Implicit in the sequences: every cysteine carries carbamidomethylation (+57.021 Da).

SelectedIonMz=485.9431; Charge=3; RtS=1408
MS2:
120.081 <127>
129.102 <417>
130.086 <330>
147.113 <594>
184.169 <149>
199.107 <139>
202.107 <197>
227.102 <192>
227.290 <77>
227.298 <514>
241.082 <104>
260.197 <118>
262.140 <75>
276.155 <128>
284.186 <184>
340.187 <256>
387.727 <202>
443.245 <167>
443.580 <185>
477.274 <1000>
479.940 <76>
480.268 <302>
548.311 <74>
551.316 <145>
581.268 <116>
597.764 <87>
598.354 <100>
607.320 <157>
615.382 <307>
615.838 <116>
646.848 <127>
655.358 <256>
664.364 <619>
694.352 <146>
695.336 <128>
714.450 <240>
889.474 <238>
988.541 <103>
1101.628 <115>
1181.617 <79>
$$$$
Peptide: KPELVN(deam)GRLSVDK [near certain]
Mods: deamidation on N6 | Chemical formula: C63H110N18O21 | Calculated monoisotopic mass: 1454.8093 Da | Bond coverage: 9 of 12 | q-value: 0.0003 | Source protein: C4b-binding protein alpha chain (C4BPA, P04003) | Position in protein: 486-498 | Precursor neutral mass: 1454.807 Da
Fragment annotation:
* 147.113 = y1
* 262.140 = y2
* 387.727 = y7++
* 889.474 = y8
* 988.541 = y9
* 1101.628 = y10
* 551.316 = y10++
* 615.838 = y11++
* 664.364 = y12++
* 443.245 = y12+++
* 548.311 = b10++
* 655.358 = b12++
* 129.102 = y1-H2O
* 130.086 = y1-NH3
* 607.320 = y11-NH3++
* 646.848 = b12-NH3++
* 479.940 = precursor-H2O+++
* 480.268 = precursor-NH3+++
* 199.107 = internal PE-CO
* 227.102 = internal PE
* 340.187 = internal PEL
* 443.580 = y12+++ iso1

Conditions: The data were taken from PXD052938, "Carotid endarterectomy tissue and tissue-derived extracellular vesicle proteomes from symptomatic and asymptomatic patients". Sampled organism(s): Homo sapiens. Peptides were produced with trypsin as the protease. Setup: Orbitrap Exploris 480, HCD.